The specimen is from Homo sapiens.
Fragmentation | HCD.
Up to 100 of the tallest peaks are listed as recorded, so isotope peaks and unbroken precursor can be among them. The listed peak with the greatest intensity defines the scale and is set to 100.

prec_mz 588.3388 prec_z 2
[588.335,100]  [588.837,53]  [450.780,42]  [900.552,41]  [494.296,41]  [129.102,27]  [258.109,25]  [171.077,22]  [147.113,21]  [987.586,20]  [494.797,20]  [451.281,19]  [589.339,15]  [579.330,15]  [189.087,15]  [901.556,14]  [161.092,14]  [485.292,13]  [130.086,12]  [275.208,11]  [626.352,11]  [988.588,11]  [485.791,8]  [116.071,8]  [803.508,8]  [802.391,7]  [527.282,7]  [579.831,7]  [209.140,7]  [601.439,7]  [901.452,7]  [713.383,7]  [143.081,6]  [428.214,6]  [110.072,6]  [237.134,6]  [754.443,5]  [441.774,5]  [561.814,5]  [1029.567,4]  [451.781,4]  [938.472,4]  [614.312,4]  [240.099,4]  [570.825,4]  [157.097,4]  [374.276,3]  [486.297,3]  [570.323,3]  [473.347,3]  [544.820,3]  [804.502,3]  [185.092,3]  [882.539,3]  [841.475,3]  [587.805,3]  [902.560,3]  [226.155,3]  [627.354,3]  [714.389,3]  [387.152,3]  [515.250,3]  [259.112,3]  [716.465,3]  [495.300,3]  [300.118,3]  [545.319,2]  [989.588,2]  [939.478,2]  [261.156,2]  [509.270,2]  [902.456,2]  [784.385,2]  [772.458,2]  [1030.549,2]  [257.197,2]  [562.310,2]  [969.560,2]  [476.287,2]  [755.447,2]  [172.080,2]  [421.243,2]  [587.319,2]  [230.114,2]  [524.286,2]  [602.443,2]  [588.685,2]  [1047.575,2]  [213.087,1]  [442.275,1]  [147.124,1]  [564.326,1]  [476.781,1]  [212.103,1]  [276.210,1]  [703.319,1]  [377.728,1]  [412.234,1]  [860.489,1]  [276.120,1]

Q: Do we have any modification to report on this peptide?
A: No, nothing to report.

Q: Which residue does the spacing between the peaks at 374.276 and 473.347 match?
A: Taking the difference yields 99.071, in agreement with valine (V), residue mass 99.068.

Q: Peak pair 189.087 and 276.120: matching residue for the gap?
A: Here the gap is 87.033, a match for serine (S) with its residue mass of 87.032.

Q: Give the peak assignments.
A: 147.113 y1 +K, 275.208 y2 +K, 374.276 y3 +V, 473.347 y4 +V, 601.439 y5 +K, 716.465 y6 +D, 803.508 y7 +S, 900.552 y8 +P, 450.780 y8^2, 987.586 y9 +S, 494.296 y9^2, 544.820 y10^2 +T, 189.087 b2 +ST, 276.120 b3 +S, 703.319 b7, 802.391 b8 +V, 901.452 b9 +V, 1029.567 b10 +K, 129.102 y1-H2O, 130.086 y1-NH3, 257.197 y2-H2O, 882.539 y8-H2O, 441.774 y8-H2O^2, 969.560 y9-H2O, 485.292 y9-H2O^2, 171.077 b2-H2O, 258.109 b3-H2O, 784.385 b8-H2O, 161.092 a2, 579.330 parent-H2O^2, 588.335 parent^2, 157.097 internal SP-CO, 185.092 internal SP, 300.118 internal PSD, 387.152 internal SPSD, 428.214 internal PSDK, 527.282 internal PSDKV, 626.352 internal PSDKVV, 172.080 b2-H2O+i, 259.112 b3-H2O+i, 276.210 y2+i, 442.275 y8-H2O^2+i, 451.281 y8^2+i, 451.781 y8^2+2i, 485.791 y9-H2O^2+i, 486.297 y9-H2O^2+2i, 494.797 y9^2+i, 495.300 y9^2+2i, 545.319 y10^2+i, 579.831 parent-H2O^2+i, 588.837 parent^2+i, 589.339 parent^2+2i, 602.443 y5+i, 627.354 internal PSDKVV+i, 901.556 y8+i, 902.456 b9+i, 902.560 y8+2i, 988.588 y9+i, 989.588 y9+2i

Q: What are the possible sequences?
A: STSPSDKVVKK - secure, 99%

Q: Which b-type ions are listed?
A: b2, b3, b7, b8, b9 and b10.

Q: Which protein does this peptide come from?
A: ATP-binding cassette sub-family F member 1 (ABCF1, Q8NE71), residues 20 to 30.

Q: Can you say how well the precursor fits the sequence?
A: The calculated m/z is 588.3352, so the error is +6.2 ppm.

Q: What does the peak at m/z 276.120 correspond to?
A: m/z 276.120 is due to b3, that is, the first 3 residues (STS), charge 1+.